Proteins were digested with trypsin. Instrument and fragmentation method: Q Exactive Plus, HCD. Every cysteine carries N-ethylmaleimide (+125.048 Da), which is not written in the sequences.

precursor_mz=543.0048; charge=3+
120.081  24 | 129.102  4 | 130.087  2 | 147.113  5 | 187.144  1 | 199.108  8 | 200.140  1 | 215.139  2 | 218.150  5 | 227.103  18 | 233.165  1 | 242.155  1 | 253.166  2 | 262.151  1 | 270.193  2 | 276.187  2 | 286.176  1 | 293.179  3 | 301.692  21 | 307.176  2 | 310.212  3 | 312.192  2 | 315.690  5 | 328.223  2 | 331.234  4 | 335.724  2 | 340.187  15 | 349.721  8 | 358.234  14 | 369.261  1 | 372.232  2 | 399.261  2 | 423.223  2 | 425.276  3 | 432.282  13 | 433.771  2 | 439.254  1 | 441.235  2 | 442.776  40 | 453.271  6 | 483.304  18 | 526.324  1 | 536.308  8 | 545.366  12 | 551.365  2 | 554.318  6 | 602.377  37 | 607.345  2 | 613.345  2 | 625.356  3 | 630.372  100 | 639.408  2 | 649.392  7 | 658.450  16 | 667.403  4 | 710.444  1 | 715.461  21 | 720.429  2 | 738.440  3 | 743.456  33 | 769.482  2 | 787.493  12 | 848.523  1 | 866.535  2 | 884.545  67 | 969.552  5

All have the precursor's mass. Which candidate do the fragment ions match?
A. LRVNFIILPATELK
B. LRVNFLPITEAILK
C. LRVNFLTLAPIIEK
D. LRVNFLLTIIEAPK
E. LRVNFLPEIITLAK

The answer is E. Matched b and y ions stand at 11 for A, 13 for B, 11 for C, 11 for D and 18 for E.

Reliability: 0.99
Fragment ions: F immonium = 120.081, y1-18 = 129.102, y1-17 = 130.087, y1 = 147.113, IT-28 internal = 187.144, PE-28 internal = 199.108, y2-18 = 200.140, IT internal = 215.139, y2 = 218.150, PE internal = 227.103, b4^2 = 242.155, b2-17 = 253.166, b2 = 270.193, TLA internal = 286.176, b5-17^2 = 307.176, IIT-18 internal = 310.212, b5^2 = 315.690, IIT internal = 328.223, y3 = 331.234, LPE internal = 340.187, b3 = 369.261, b6^2 = 372.232, ITLA internal = 399.261, y4 = 432.282, y8-18^2 = 433.771, y8^2 = 442.776, y12^3 = 453.271, b4 = 483.304, y5 = 545.366, PEIIT internal = 554.318, a5 = 602.377, b5-17 = 613.345, b5 = 630.372, y6 = 658.450, PEIITL internal = 667.403, a6 = 715.461, b6 = 743.456, y7-18 = 769.482, y7 = 787.493, y8-18 = 866.535, y8 = 884.545, b8 = 969.552